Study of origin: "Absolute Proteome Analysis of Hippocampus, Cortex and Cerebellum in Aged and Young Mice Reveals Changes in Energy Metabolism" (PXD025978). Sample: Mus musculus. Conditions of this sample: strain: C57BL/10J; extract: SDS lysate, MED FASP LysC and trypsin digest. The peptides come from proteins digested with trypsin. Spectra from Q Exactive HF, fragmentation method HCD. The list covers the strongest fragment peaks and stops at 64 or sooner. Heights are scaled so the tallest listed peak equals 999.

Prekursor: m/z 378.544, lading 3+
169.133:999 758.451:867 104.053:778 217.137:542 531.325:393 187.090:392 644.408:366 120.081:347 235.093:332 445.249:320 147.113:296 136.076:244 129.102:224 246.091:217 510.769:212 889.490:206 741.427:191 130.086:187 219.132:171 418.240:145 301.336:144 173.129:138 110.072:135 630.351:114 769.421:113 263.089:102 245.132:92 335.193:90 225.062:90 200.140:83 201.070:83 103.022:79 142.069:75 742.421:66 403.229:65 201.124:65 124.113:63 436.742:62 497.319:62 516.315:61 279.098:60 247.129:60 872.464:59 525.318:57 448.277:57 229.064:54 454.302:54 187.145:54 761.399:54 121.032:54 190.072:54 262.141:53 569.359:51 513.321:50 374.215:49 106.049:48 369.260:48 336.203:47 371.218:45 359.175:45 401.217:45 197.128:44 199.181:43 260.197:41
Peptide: LMMNLLRDK (99%)
Monoisotopic mass: 1132.6097 Da | Bonds covered: 8 of 8 | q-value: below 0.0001 | Measured neutral mass: 1132.610 Da | Residues whose order the peaks leave open: none
Fragment annotation: 147.113 = y1 | 262.141 = y2 | 418.240 = y3 | 531.325 = y4 | 644.408 = y5 | 758.451 = y6 | 889.490 = y7 | 445.249 = y7++ | 510.769 = y8++ | 245.132 = b2 | 436.742 = b7++ | 129.102 = y1-H2O | 130.086 = y1-NH3 | 401.217 = y3-NH3 | 741.427 = y6-NH3 | 371.218 = y6-NH3++ | 872.464 = y7-NH3 | 217.137 = a2 | 235.093 = internal-MM-CO | 246.091 = internal-MN | 263.089 = internal-MM | 359.175 = internal-MNL | 497.319 = internal-NLLR | 104.053 = immonium M